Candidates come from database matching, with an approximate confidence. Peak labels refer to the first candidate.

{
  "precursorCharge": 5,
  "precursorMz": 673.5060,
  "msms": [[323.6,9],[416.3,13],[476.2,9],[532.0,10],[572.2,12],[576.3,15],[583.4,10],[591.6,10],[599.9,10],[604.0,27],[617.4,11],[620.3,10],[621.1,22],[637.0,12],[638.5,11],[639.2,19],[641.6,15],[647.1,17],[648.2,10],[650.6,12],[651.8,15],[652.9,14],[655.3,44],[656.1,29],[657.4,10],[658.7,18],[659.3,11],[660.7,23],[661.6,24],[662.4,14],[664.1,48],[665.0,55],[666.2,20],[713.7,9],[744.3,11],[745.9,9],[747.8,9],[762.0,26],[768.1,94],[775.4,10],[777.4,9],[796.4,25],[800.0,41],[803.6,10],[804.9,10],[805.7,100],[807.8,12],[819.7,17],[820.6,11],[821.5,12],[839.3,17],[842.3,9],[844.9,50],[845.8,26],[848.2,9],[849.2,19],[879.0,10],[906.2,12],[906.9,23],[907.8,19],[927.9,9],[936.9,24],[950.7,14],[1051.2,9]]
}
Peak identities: y5 617.4, y24(3+) 844.9, b6(2+) 323.6, b14(2+) 775.4, b23(3+) 805.7, y21(3+) or b22(3+) 768.1
Likeliest peptide: HEAGHNWGSSHYEGGGRPEGPTIMSDNQLSR (prob. 0.90)
Error: +1.9 ppm
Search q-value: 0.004
Order taken from the database: H1-N6, G8-G14, G15-I23, M24-D26, N27-R31

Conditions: Source organism: Selaginella moellendorffii. Conditions of this sample: run type: fraction series; material: green tissue; extract: native protein extract, size exclusion chromatography; fraction: SEC fraction 30. Proteins were digested with trypsin. Mass spectrometer used: Orbitrap Fusion Lumos. Fragment tolerance: 0.5 m/z.